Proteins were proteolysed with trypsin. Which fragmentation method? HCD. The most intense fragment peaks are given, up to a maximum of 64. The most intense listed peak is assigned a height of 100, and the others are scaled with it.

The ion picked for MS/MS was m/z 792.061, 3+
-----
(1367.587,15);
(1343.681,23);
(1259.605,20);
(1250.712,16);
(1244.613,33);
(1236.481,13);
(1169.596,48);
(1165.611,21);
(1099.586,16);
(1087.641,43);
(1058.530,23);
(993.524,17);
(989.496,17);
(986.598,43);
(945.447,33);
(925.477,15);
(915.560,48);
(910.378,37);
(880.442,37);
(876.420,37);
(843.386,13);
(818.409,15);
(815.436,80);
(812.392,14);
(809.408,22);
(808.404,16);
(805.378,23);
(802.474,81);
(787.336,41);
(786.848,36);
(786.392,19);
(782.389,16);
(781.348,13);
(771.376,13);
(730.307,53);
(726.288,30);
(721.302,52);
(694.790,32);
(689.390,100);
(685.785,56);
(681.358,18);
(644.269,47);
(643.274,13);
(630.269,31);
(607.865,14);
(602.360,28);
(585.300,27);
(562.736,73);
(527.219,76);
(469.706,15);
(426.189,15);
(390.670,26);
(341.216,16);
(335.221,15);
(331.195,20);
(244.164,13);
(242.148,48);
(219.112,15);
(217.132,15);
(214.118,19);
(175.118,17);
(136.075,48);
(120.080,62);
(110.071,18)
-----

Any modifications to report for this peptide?
No, nothing to report.

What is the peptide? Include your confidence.
NREQDHASDAYTALLSSVLQR
Conf.: firm, 99%

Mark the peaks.
y1	175.118
y5	602.360
y6	689.390
y7	802.474
y8	915.560
y9	986.598
y10	1087.641
y11	1250.712
b5	643.274
b6(2+)	390.670
b7(2+)	426.189
b8(2+)	469.706
b9(2+)	527.219
b10(2+)	562.736
b11(2+)	644.269
b12(2+)	694.790
b13(2+)	730.307
b14(2+)	786.848
b15(2+)	843.386
b12-18(2+)	685.785
b13-18(2+)	721.302
precursor-17(3+)	786.392
internal LQ	242.148
internal VLQ	341.216
immonium H	110.071
immonium Y	136.075

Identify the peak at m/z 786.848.
m/z 786.848 represents b14(2+), namely the first 14 residues (NREQDHASDAYTAL), charge 2+.

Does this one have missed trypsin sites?
Number missed: 1, directly after R2.

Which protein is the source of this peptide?
DNA polymerase epsilon catalytic subunit A (POLE, Q07864), residues 177 to 197.

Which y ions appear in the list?
y1, y5, y6, y7, y8, y9, y10 and y11.